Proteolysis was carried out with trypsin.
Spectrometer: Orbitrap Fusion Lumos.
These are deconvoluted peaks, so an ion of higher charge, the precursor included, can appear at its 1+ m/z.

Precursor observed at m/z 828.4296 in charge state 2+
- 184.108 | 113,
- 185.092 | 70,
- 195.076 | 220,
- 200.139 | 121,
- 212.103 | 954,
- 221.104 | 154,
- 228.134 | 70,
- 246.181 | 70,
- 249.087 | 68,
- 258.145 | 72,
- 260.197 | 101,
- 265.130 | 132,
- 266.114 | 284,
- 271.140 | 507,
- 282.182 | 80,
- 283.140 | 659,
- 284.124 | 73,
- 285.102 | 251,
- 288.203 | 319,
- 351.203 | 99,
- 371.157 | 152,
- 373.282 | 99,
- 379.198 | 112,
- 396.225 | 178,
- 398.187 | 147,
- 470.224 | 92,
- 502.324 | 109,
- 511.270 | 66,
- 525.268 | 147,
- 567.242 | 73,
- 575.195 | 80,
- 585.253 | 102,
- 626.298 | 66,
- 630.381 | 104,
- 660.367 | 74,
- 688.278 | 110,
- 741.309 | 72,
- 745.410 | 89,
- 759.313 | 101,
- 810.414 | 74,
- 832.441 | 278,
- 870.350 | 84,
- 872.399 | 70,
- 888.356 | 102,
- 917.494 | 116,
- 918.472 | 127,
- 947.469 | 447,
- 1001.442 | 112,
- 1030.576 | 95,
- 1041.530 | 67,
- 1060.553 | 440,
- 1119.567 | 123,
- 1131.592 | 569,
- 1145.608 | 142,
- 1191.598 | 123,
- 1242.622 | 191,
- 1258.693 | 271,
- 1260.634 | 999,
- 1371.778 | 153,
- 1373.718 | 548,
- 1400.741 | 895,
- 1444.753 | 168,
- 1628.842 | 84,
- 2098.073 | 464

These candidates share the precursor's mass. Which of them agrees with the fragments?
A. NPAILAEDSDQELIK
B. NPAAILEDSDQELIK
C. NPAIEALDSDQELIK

C

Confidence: near certain, 99%
Marked peaks:
260.197  y(2)
373.282  y(3)
502.324  y(4)
630.381  y(5)
745.410  y(6)
832.441  y(7)
947.469  y(8)
1060.553  y(9)
1131.592  y(10)
1260.634  y(11)
1373.718  y(12)
1444.753  y(13)
212.103  b(2)
283.140  b(3)
396.225  b(4)
525.268  b(5)
1242.622  y(11)-H2O
195.076  b(2)-NH3
265.130  b(3)-H2O
266.114  b(3)-NH3
379.198  b(4)-NH3
184.108  a(2)
282.182  int PAI